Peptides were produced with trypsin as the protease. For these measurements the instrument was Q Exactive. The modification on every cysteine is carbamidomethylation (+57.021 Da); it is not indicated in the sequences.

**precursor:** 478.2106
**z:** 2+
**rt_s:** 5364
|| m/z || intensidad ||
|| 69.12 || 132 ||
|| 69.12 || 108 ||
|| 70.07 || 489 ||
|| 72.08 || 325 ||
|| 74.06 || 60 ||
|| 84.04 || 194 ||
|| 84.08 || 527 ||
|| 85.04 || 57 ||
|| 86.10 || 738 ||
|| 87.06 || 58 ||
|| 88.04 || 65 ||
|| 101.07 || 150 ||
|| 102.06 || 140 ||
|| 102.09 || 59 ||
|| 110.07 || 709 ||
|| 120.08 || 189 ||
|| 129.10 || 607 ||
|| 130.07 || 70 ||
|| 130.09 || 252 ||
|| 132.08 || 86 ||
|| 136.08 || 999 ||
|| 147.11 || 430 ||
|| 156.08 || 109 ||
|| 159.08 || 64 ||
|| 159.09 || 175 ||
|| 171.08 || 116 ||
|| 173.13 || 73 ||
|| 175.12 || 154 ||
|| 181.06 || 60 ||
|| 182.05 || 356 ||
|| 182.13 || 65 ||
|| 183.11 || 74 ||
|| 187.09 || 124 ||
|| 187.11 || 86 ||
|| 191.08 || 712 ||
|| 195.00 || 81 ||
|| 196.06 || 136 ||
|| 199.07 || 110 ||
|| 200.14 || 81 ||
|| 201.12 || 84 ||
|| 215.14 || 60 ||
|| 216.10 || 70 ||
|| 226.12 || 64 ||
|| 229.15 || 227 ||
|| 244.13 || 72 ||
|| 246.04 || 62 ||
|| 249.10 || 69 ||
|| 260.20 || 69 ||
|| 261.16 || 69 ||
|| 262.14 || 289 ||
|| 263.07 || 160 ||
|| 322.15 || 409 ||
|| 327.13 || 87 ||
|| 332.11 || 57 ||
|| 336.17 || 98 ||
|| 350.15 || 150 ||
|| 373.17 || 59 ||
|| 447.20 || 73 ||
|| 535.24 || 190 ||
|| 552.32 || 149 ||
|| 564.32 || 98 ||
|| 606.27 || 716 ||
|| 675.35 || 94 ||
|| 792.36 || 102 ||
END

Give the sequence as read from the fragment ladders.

Neutral precursor mass: 954.407 Da, from m/z 478.2106 at charge 2+.

y-ion ladder, read starting at the C-terminus, from H2O plus a proton (19.018):
y1 147.11: +128.09 = K
y2 262.14: +115.03 = D
y? 535.24: +273.10 = possibly C(+57.02) + L/I, or S + W (order not shown)
y? 606.27: +71.03 = A
y? 792.36: +186.09 = W
From: last y ion; to: whole peptide (MH+); difference: 163.05 = Y

So far the sequence reads YWA<273.10>DK, with masses in place of the unread parts.

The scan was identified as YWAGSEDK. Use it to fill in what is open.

The gap of 273.10 is GSE, calculated 273.096.
The peptide's calculated mass is 954.408 Da.

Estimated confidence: 99%
Peak assignments:
  147.11 y1
  262.14 y2
  535.24 y5
  606.27 y6
  792.36 y7
  350.15 b2
  129.10 y1-H2O
  130.09 y1-NH3
  244.13 y2-H2O
  373.17 y3-H2O
  322.15 a2
  216.10 int AGS
  332.11 int SED
  84.04 imm(E-H2O)
  84.08 imm(K-NH3)
  88.04 imm(D)
  102.06 imm(E)
  136.08 imm(Y)
  159.09 imm(W)